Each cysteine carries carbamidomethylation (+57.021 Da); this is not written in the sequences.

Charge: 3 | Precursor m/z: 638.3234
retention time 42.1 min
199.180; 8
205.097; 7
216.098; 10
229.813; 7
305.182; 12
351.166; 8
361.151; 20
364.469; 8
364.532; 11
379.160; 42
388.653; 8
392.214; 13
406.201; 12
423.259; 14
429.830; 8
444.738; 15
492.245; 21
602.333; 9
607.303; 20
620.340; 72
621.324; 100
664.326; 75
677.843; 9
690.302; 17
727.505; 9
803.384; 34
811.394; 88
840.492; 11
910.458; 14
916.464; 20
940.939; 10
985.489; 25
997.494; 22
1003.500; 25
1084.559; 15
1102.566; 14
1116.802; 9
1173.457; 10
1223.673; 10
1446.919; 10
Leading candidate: AGFNYHLISVFGSQSTGK [99%]
Modified residues: none | Molecular formula: C87H129N23O26 | Calculated mass: 1911.9479 Da | Precursor mass error: +0.2 ppm | From protein: GB1/RHD3-type G domain-containing protein (SEY1, G0RYQ1) | Location: 46-63 | Protein's organism: Chaetomium thermophilum | Order not shown by the fragments: A1-H6, S13-Q14, T16-K18
Identified fragments: 205.097 (internal-GF) | 216.098 (internal-SQ) | 305.182 (y3) | 392.214 (y4) | 406.201 (y8(2+)) | 607.303 (y6) | 664.326 (y7) | 690.302 (b6) | 803.384 (b7) | 811.394 (y8) | 910.458 (y9) | 916.464 (b8) | 985.489 (b9-H2O) | 997.494 (y10) | 1003.500 (b9) | 1084.559 (b10-H2O) | 1102.566 (b10) | 1223.673 (y12)

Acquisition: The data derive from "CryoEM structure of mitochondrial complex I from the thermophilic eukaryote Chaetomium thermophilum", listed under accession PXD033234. Sample origin: Thermochaetoides thermophila. The sample: material: purified mitochondrial complex I. Proteolysis: trypsin. Fragmentation by HCD; spectra measured on Orbitrap Fusion Lumos.